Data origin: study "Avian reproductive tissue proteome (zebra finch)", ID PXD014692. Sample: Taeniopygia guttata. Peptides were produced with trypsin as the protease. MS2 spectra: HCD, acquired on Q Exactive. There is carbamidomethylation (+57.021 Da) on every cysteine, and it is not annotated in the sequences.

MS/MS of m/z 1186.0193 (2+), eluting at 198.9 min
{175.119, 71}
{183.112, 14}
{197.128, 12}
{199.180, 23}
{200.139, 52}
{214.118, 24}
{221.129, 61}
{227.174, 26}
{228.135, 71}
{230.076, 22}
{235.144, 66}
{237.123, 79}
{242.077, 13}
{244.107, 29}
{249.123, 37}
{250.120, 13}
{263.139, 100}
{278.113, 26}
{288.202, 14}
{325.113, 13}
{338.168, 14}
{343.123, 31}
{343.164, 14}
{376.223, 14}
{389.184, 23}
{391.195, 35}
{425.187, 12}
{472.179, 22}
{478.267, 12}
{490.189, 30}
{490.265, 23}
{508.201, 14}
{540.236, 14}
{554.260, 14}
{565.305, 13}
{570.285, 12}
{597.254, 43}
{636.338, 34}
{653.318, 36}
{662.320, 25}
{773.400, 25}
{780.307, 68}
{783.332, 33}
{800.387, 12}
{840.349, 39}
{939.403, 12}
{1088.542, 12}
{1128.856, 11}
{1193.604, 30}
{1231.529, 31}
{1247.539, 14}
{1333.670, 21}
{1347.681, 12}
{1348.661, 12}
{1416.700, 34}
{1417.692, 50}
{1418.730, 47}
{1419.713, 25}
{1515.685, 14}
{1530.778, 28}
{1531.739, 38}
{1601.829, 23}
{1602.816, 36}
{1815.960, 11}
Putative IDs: {"VYINYFDM[Oxidation]NAANVGWN[Deamidated]GSTFA": "95%"}
Modifications: oxidation on M8 and deamidation on N16
Formula: C108H147N25O34S
Intensity explained: 29%
Neutral mass: 2370.024 Da
Residues whose order the peaks leave open: V1-Y2, D7-A10, A11-N12, N16-S18, F20-A21
Fragment assignments:
{175.119, 71} <?>
{183.112, 14} <?>
{197.128, 12} <?>
{199.180, 23} <?>
{200.139, 52} <?>
{214.118, 24} <?>
{221.129, 61} <?>
{227.174, 26} <?>
{228.135, 71} <?>
{230.076, 22} <?>
{235.144, 66} <a2>
{237.123, 79} <y2>
{242.077, 13} <?>
{244.107, 29} <?>
{249.123, 37} <?>
{250.120, 13} <?>
{263.139, 100} <b2>
{278.113, 26} <?>
{288.202, 14} <?>
{325.113, 13} <?>
{338.168, 14} <y3>
{343.123, 31} <?>
{343.164, 14} <?>
{376.223, 14} <b3>
{389.184, 23} <?>
{391.195, 35} <int(YIN)>
{425.187, 12} <?>
{472.179, 22} <?>
{478.267, 12} <?>
{490.189, 30} <?>
{490.265, 23} <b4>
{508.201, 14} <?>
{540.236, 14} <?>
{554.260, 14} <int(YINY)>
{565.305, 13} <?>
{570.285, 12} <?>
{597.254, 43} <y6>
{636.338, 34} <?>
{653.318, 36} <b5>
{662.320, 25} <?>
{773.400, 25} <?>
{780.307, 68} <?>
{783.332, 33} <y7>
{800.387, 12} <b6>
{840.349, 39} <y8>
{939.403, 12} <y9>
{1088.542, 12} <?>
{1128.856, 11} <?>
{1193.604, 30} <?>
{1231.529, 31} <?>
{1247.539, 14} <b10>
{1333.670, 21} <?>
{1347.681, 12} <?>
{1348.661, 12} <?>
{1416.700, 34} <?>
{1417.692, 50} <?>
{1418.730, 47} <?>
{1419.713, 25} <?>
{1515.685, 14} <?>
{1530.778, 28} <?>
{1531.739, 38} <?>
{1601.829, 23} <?>
{1602.816, 36} <?>
{1815.960, 11} <?>